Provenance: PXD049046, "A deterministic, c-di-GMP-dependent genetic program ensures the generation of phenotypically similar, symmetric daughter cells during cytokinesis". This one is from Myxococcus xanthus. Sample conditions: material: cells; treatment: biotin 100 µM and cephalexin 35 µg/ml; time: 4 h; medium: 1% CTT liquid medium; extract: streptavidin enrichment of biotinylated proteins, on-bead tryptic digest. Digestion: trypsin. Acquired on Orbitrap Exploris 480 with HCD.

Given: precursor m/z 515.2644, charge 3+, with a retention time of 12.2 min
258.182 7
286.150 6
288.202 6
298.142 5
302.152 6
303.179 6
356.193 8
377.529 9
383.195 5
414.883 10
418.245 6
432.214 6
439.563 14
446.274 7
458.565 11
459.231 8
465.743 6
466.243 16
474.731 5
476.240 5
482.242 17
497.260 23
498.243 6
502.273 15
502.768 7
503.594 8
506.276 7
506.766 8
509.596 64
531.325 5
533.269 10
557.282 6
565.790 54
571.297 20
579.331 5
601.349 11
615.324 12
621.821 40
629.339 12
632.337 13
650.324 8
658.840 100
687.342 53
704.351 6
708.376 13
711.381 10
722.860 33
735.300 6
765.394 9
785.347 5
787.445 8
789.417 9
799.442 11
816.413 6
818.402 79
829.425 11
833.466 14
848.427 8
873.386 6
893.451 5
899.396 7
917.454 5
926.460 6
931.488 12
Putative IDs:
1. VAMTHRPGGVYEAR: very likely, 90%
Mods: none; Molecular formula: C66H106N22O19S; Theoretical neutral mass: 1542.7725 Da; Matched intensity: 22%; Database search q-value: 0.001; From protein: 1,4-alpha-glucan branching enzyme GlgB (glgB, Q1D654); Organism: Myxococcus xanthus; Measured neutral mass: 1542.771 Da; Stretches of unproven order: P7-R14
Fragment matches:
m/z 848.427: y8
m/z 502.768: y9++
m/z 571.297: y10++
m/z 621.821: y11++
m/z 414.883: y11+++
m/z 687.342: y12++
m/z 458.565: y12+++
m/z 722.860: y13++
m/z 482.242: y13+++
m/z 302.152: b3